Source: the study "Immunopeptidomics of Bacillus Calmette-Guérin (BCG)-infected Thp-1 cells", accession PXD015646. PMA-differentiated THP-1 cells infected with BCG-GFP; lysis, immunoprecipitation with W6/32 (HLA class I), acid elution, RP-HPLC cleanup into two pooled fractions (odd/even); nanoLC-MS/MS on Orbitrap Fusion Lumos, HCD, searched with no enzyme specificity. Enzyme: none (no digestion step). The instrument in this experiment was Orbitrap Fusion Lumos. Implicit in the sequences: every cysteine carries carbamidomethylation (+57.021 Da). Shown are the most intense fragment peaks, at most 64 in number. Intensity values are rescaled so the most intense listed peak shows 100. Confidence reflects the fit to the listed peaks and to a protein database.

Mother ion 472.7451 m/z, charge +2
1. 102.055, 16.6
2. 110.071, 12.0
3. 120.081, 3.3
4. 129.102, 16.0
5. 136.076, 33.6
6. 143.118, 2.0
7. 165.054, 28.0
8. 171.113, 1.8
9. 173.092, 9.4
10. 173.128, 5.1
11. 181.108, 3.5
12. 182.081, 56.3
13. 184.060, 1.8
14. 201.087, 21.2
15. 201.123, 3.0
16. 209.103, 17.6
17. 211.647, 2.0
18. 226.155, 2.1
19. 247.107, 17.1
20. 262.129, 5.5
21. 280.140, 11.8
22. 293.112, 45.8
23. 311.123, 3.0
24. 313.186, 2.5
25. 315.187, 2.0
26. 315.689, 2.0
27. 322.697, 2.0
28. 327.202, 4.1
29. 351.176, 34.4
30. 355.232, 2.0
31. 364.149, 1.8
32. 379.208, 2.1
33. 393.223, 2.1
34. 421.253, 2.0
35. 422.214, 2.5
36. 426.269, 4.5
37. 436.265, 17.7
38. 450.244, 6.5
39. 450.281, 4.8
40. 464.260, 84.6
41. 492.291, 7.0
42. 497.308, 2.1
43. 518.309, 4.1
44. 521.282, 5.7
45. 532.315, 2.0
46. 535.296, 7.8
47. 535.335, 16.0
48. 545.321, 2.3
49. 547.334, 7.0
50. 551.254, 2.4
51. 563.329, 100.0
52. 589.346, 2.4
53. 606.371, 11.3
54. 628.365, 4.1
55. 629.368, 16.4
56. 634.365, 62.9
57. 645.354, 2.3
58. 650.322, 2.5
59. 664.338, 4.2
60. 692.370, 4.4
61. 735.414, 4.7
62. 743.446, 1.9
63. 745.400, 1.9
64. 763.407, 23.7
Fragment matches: y1 +Y (182.081) | y2 +E (311.123) | b2 +HA (209.103) | b3 +A (280.140) | b4 +A (351.176) | b5 +L (464.260) | b6 +V (563.329) | b7 +A (634.365) | b8 +E (763.407) | y2-H2O (293.112) | y3-H2O (364.149) | b3-H2O (262.129) | b6-H2O (545.321) | b8-H2O (745.400) | a2 (181.108) | a5 (436.265) | a6 (535.335) | a7 (606.371) | a8 (735.414) | int VA-CO (143.118) | int VA (171.113) | int AE-CO (173.092) | int AE (201.087) | int AAAL (327.202) | int AALV (355.232) | immonium E (102.055) | immonium H (110.071) | immonium Y (136.076)
Putative peptide: HAAALVAEY
Certainty: near certain, 99%
Modifications: none
Elemental formula: C43H65N11O13
Calculated monoisotopic mass: 943.4763 Da
Precursor mass error: -0.7 ppm
Bond coverage: 7 of 8
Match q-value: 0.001
Observed mass: 943.476 Da
Stretches of unproven order: H1-A2